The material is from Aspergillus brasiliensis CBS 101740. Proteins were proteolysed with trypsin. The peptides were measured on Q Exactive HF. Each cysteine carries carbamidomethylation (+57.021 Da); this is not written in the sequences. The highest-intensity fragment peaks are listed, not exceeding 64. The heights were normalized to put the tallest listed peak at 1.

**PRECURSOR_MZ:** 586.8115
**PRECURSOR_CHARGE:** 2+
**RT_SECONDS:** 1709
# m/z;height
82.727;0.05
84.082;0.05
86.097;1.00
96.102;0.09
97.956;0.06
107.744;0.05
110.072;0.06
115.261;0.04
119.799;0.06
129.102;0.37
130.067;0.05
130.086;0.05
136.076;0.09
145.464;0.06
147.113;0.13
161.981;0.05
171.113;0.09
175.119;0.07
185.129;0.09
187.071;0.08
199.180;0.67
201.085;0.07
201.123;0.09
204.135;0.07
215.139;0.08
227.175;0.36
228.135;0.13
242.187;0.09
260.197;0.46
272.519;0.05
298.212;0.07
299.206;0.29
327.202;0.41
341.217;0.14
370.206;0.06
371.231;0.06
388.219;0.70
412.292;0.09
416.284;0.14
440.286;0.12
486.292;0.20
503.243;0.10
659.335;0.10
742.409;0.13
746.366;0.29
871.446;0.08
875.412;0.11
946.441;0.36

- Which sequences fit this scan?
  LLAESGVDPSGK
Certainty: secure

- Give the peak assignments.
  K-NH3 immonium 84.082, L/I immonium 86.097, y1-H2O 129.102, y1-NH3 130.086, y1 147.113, internal LA 185.129, a2 199.180, internal AE 201.085, y2 204.135, b2 227.175, b3 298.212, y4-H2O 370.206, y4 388.219, y5 503.243, y7 659.335, y8 746.366, y9 875.412, y10 946.441